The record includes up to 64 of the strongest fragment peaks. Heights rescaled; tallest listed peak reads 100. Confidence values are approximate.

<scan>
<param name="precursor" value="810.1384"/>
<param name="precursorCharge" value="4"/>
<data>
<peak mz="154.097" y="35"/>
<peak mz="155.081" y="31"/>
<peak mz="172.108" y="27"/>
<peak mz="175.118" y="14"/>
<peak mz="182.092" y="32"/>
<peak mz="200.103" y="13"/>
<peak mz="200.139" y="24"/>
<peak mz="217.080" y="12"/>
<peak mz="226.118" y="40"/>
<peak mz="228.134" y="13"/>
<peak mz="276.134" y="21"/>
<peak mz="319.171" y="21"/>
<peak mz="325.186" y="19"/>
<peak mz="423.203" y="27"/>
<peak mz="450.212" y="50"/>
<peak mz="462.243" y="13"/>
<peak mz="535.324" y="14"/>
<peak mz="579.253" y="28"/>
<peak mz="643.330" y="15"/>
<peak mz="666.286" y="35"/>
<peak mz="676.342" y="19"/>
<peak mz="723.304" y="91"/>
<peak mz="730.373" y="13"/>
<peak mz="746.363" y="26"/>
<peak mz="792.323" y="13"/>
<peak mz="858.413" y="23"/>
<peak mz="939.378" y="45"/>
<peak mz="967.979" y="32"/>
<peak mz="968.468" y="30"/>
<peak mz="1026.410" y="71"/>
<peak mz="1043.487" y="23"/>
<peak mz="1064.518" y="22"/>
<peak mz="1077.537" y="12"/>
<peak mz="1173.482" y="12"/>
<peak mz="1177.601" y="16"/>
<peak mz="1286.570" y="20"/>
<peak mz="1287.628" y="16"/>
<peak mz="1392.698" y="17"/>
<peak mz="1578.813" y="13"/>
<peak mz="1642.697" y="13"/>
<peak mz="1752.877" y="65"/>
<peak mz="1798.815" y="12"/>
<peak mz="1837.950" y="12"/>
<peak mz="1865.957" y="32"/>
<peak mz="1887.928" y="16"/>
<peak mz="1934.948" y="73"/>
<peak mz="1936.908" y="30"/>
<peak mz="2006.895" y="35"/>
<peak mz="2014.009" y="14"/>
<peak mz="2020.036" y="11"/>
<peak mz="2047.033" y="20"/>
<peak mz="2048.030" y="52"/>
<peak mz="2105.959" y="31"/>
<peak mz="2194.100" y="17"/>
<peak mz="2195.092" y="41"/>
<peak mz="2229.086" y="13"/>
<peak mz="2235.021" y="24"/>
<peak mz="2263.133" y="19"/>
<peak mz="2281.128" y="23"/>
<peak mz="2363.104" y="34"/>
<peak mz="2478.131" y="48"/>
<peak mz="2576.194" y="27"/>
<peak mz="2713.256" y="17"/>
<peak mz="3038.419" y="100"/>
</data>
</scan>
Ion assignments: internal PG (155.081); a2 (172.108); y1 (175.118); b2-H2O (182.092); b2 (200.103); internal QV-CO (200.139); internal SE (217.080); internal PQ (226.118); internal QV (228.134); y3 (319.171); internal PQV (325.186); y4 (450.212); internal PQVH (462.243); y5 (579.253); b6-H2O (643.330); y6 (666.286); internal PQVHVD (676.342); y7 (723.304); y8-H2O (792.323); b8-NH3 (858.413); y9 (939.378); b18-NH3²⁺ (967.979); y10 (1026.410); y11 (1173.482); y12 (1286.570); b14-NH3 (1578.813); y16 (1642.697); y17 (1798.815); b18-NH3 (1934.948); y19 (2006.895); b19-H2O (2047.033); b19-NH3 (2048.030); y20 (2105.959); b20-H2O (2194.100); b20-NH3 (2195.092); y21 (2235.021); b21-H2O (2281.128); y22 (2363.104); y23 (2478.131); y28 (3038.419)
First choice: QAPQVHVDKEVAHRPGSDLFSESGSEMSGR (confident)
Mods: none
Elemental formula: C135H213N43O48S
Matched intensity: 70%
Bonds covered: 18 of 29
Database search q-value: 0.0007
Protein: Elongator complex protein 1 (Elp1, G3H9F5)
Protein positions: 1147-1176

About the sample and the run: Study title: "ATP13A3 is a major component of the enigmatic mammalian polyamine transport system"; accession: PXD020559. organism=Cricetulus griseus. Recorded for this sample: strain: CHO cells; material: cells; extract: membrane fraction. The peptides come from proteins digested with trypsin. Instrument: Q Exactive HF. The peak lists were processed by MaxQuant, which moves fragments of known charge to their 1+ m/z.